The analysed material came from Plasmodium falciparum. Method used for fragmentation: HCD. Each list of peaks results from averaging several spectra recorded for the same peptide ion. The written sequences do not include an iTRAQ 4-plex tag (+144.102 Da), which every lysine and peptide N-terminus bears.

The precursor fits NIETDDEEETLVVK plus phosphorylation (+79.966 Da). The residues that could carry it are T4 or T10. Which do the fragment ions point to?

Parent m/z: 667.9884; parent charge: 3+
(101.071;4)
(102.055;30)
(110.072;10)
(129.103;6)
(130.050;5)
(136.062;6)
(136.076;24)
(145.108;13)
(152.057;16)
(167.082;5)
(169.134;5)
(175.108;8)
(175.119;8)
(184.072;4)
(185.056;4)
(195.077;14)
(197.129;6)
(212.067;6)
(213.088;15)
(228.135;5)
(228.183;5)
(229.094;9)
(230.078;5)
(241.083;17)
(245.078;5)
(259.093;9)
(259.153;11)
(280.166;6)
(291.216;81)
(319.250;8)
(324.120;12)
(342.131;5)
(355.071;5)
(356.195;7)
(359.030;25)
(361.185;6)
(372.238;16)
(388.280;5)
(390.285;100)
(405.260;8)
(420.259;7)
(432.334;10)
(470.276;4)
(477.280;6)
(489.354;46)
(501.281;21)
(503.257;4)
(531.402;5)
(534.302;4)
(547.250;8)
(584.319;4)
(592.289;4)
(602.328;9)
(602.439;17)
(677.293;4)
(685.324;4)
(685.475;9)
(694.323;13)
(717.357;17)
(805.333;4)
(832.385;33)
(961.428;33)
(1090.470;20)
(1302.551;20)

On the basis of b6 at 832.385, b7 at 961.428 and b8 at 1090.470, the site that fits is T10, not T4. The site turns out to be T10: NIETDDEEET(+79.97)LVVK.

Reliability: firm
Assignments:
y2	390.285
y1	291.216
y3	489.354
b6	832.385
b7	961.428
imm(E)	102.055
b3	501.281
b10-98	1302.551
b8	1090.470
y4	602.439
b5	717.357
internal EE-18	241.083
b2	372.238
cleaved tag	145.108
b1	259.153
b4	602.328
y5-98	685.475
internal EE	259.093
internal DE	245.078
b4-18	584.319